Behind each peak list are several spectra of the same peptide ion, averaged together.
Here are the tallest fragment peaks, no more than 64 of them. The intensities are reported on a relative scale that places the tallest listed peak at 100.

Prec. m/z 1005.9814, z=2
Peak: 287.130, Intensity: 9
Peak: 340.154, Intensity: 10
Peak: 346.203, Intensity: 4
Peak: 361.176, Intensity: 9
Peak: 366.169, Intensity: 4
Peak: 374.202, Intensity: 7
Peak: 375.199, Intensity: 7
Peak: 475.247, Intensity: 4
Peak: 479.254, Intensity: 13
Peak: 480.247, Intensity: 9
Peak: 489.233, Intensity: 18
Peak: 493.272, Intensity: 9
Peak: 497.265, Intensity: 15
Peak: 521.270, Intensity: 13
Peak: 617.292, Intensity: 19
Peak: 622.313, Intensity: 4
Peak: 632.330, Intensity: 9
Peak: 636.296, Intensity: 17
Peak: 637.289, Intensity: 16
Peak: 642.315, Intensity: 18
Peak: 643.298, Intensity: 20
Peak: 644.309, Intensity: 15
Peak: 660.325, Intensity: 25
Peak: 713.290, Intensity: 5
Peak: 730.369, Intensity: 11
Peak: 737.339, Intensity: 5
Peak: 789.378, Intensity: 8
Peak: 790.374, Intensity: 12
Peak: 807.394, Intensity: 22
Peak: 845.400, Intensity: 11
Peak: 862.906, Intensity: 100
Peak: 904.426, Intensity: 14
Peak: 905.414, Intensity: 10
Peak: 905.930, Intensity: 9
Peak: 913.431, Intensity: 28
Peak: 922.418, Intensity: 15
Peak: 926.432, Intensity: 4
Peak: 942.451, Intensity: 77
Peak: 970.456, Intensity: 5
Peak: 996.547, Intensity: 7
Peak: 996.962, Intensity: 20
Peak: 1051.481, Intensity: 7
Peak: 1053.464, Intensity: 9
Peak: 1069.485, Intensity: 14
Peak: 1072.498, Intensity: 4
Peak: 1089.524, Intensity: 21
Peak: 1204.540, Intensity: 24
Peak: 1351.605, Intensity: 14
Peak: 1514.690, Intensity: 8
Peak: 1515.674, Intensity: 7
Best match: ANTPLYFDFPDLQQDAR
Est. probability: 99%
Mods: none | Molecular formula: C91H131N23O29 | Calculated mass: 2009.9483 Da | Intensity explained: 84% | Bond coverage: 13 of 16 | Residues whose order the peaks leave open: P4-L5, D15-R17
Peak assignments: y14 2+ = 862.906, y8 = 942.451, y15 2+ = 913.431, b6 = 660.325, y10 = 1204.540, b7 = 807.394, y9 = 1089.524, precursor-H2O 2+ = 996.962, b6-NH3 = 643.298, y5 = 617.292, y4 = 489.233, b6-H2O = 642.315, internal PLYFD = 636.296, b8 = 922.418, b6-NH3 isotope = 644.309, b5 = 497.265, y11 = 1351.605, b9 = 1069.485, b5-H2O = 479.254, internal PLYF = 521.270, b7-NH3 = 790.374, y6 = 730.369, y7 = 845.400, y3 = 361.176, a6 = 632.330, b3 = 287.130, b7-H2O = 789.378, y12 = 1514.690, internal PLY = 374.202, y12 isotope = 1515.674, b9-H2O = 1051.481, y16 2+ = 970.456, internal TPLY = 475.247, y9-NH3 = 1072.498, b4-H2O = 366.169

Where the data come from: This sample is of Zea mays origin. Acquired with CID fragmentation.